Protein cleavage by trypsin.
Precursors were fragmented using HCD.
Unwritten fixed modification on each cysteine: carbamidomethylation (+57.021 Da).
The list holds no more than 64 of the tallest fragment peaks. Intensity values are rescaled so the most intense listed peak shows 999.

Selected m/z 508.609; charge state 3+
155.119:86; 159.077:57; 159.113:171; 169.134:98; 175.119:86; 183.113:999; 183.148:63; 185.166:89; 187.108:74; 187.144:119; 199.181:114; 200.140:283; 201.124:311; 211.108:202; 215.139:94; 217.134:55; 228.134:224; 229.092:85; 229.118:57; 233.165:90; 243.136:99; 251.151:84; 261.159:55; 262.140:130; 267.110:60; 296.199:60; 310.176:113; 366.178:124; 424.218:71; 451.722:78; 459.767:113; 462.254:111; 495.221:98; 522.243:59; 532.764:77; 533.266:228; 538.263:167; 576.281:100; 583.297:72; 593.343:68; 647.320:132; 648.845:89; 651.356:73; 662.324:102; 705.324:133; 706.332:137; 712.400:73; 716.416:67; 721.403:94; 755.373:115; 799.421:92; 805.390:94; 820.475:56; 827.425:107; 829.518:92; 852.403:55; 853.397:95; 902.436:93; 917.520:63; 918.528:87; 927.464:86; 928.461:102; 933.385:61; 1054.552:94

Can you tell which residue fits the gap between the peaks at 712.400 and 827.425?
That is a gap of 115.025, so it matches aspartate (D) (residue mass 115.027).

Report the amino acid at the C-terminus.
Lysine, i.e. K.

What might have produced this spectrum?
LNIENIDHLSIDK
Reliability: near certain
Other contenders: n/a

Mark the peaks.
- 200.140: a(2)+
- 228.134: b(2)+
- 211.108: b(2)-NH3+
- 262.140: y(2)+
- 462.254: y(4)+
- 827.425: y(7)+
- 1054.552: y(9)+
- 648.845: y(11)++
- 712.400: y(6)+
- 583.297: y(10)-H2O++

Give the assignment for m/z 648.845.
The identity of the m/z 648.845 peak is y(11)++: the last 11 residues (IENIDHLSIDK), charge 2+.

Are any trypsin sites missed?
None.

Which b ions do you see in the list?
b2.

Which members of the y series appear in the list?
y2, y4, y6, y7, y9 and y11.